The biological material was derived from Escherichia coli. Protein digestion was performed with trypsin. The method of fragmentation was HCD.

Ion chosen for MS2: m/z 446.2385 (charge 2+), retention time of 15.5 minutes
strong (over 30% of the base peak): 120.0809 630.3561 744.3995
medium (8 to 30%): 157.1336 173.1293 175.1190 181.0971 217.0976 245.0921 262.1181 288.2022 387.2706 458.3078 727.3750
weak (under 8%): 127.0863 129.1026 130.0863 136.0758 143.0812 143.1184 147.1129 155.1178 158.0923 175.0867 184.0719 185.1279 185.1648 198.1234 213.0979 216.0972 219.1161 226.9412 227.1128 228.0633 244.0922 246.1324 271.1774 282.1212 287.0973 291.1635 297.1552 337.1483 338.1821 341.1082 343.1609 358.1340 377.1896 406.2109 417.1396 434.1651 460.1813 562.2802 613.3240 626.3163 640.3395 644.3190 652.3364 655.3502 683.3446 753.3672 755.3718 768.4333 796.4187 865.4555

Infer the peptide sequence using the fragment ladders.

The precursor m/z of 446.2385 at charge 2+ translates to a neutral mass of 890.462 Da.

y series, C-terminal end first, starting from the mass of water plus a proton (19.018):
y1 175.1190: +156.1012 = R
y2 288.2022: +113.0832 = L/I
y3 387.2706: +99.0684 = V
y4 458.3078: +71.0372 = A
y5 630.3561: +172.0483 = D(+57.02)
y6 744.3995: +114.0434 = N
Remainder from the last y ion to MH+: 147.07 = F

The b ladder begins at 1.007 (a proton) and is read from the N-terminus:
b2 262.1181: +261.1108 = a gap (could be F + N, in either order)
b3 434.1651: +172.0470 = D(+57.02)

The assignment is FND(+57.02)AVIR, and calculation gives its mass as 890.461 Da. The mass differences alone cannot distinguish L from I.

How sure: highly likely
Interpreted peaks:
120.0809: immonium F
630.3561: y5+
744.3995: y6+
175.1190: y1+
387.2706: y3+
727.3750: y6-NH3+
458.3078: y4+
288.2022: y2+
245.0921: b2-NH3+
262.1181: b2+
271.1774: y2-NH3+
244.0922: int. D(+57.02)A
287.0973: int. ND(+57.02)
343.1609: int. D(+57.02)AV
358.1340: int. ND(+57.02)A
434.1651: b3+
158.0923: y1-NH3+
216.0972: int. D(+57.02)A-CO
417.1396: b3-NH3+
613.3240: y5-NH3+